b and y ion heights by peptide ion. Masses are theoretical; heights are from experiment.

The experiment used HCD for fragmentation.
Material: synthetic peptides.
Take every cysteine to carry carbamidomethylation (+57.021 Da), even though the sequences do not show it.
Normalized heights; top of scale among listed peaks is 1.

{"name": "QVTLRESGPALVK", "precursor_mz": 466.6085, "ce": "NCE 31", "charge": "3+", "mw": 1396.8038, "ions": {"147.113": [0.46, "y_1"], "228.134": [0.04, "b_2"], "246.181": [0.23, "y_2"], "264.181": [0.14, "y_5(2+)"], "292.692": [0.02, "y_6(2+)"], "359.265": [0.08, "y_3"], "430.302": [0.09, "y_4"], "478.780": [0.27, "y_9(2+)"], "520.280": [0.02, "b_10(2+)"], "527.355": [0.12, "y_5"], "535.322": [0.31, "y_10(2+)"], "584.377": [0.11, "y_6"], "585.846": [1.00, "y_11(2+)"], "635.380": [0.12, "y_12(2+)"], "671.409": [0.07, "y_7"], "800.451": [0.04, "y_8"], "1039.553": [0.02, "b_10"]}}

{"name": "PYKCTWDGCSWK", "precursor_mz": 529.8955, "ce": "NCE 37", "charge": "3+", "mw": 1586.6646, "ions": {"147.113": [0.48, "y_1"], "195.113": [0.02, "b_3(2+)"], "261.123": [0.28, "b_2"], "290.631": [0.02, "y_4(2+)"], "325.652": [0.02, "b_5(2+)"], "333.192": [0.54, "y_2"], "389.218": [0.13, "b_3"], "418.692": [0.04, "b_6(2+)"], "420.224": [0.48, "y_3"], "476.205": [0.03, "b_7(2+)"], "549.249": [0.14, "b_4"], "580.255": [0.21, "y_4"], "637.276": [1.00, "y_5"], "650.297": [0.08, "b_5"], "664.282": [0.10, "y_10(2+)"], "745.813": [0.02, "y_11(2+)"], "752.303": [0.89, "y_6"], "836.376": [0.03, "b_6"], "938.383": [0.23, "y_7"], "951.403": [0.02, "b_7"], "1008.424": [0.02, "b_8"], "1039.430": [0.14, "y_8"], "1199.461": [0.20, "y_9"]}}

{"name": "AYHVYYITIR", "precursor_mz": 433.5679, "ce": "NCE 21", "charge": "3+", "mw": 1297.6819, "ions": {"175.119": [0.05, "y_1"], "195.129": [0.05, "y_3(2+)"], "251.671": [0.07, "y_4(2+)"], "288.203": [0.10, "y_2"], "317.653": [0.02, "b_5(2+)"], "333.203": [0.02, "y_5(2+)"], "372.167": [0.04, "b_3"], "389.251": [1.00, "y_3"], "399.184": [0.05, "b_6(2+)"], "471.235": [0.08, "b_4"], "502.335": [0.29, "y_4"], "532.798": [0.02, "y_8(2+)"], "614.330": [0.02, "y_9(2+)"], "634.298": [0.21, "b_5"], "665.398": [0.06, "y_5"], "797.362": [0.43, "b_6"], "910.446": [0.03, "b_7"]}}